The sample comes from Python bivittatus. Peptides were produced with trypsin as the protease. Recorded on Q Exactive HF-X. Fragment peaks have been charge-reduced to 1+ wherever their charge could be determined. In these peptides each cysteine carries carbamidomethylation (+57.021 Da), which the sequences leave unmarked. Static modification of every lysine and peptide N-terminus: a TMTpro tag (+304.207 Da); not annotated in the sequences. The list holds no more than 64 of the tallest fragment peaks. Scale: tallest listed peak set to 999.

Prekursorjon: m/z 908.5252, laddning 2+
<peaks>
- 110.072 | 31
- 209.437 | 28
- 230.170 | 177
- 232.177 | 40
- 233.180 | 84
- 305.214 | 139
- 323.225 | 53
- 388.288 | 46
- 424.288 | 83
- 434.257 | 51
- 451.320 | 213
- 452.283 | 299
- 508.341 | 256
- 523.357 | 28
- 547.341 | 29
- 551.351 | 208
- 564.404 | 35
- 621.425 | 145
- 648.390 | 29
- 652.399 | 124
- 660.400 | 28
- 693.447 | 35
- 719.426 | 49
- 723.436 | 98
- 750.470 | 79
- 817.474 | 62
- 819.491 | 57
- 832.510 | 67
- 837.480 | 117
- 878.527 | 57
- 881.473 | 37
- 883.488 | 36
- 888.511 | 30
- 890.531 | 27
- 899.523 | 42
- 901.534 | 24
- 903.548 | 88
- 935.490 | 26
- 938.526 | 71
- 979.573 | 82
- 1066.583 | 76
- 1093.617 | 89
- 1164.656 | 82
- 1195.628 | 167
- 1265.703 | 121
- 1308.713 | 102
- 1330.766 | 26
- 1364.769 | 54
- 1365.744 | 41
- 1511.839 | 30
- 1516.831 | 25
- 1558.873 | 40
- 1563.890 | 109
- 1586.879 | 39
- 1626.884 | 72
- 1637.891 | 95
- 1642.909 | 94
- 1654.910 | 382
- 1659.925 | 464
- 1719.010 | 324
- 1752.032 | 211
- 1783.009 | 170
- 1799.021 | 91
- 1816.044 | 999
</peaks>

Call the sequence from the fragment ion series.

At charge 2+, a precursor m/z of 908.5252 gives a neutral mass of 1815.036 Da.

y ions: C-terminus first, starting mass water plus a proton (19.018):
y1 451.320: +432.302 = K(+304.21)
y2 508.341: +57.021 = G
y3 621.425: +113.084 = L/I
y4 750.470: +129.045 = E
y5 878.527: +128.057 = Q
y6 979.573: +101.046 = T
y7 1093.617: +114.044 = N
y8 1164.656: +71.039 = A
y9 1265.703: +101.047 = T
y10 1364.769: +99.066 = V
Last y ion to MH+: 451.27 = F with the terminal +304.21

The b series is read from the N-terminus and starts from a proton (1.007):
b1 452.283: +451.276 = F with the terminal +304.21
b2 551.351: +99.068 = V
b3 652.399: +101.048 = T
b4 723.436: +71.037 = A
b5 837.480: +114.044 = N
b6 938.526: +101.046 = T
b7 1066.583: +128.057 = Q
b8 1195.628: +129.045 = E
b9 1308.713: +113.085 = L/I
b10 1365.744: +57.031 = G
Beyond the last b ion, up to the whole peptide (MH+, less water): 432.29 = K(+304.21)

Match = FVTANTQELGK, mass (calc.) = 1815.039 Da. Note that the steps do not separate L from I.

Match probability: 99%
Peak annotations: tag ion 305.214, a1 424.288, y1 451.320, b1 452.283, y2 508.341, a2 523.357, b2 551.351, y3 621.425, b3 652.399, b4 723.436, y4 750.470, b5 837.480, y5 878.527, parent-H2O^2+ 899.523, b6 938.526, y6 979.573, b7 1066.583, y7 1093.617, y8 1164.656, b8 1195.628, y9 1265.703, b9 1308.713, y10 1364.769, b10 1365.744, parent 1816.044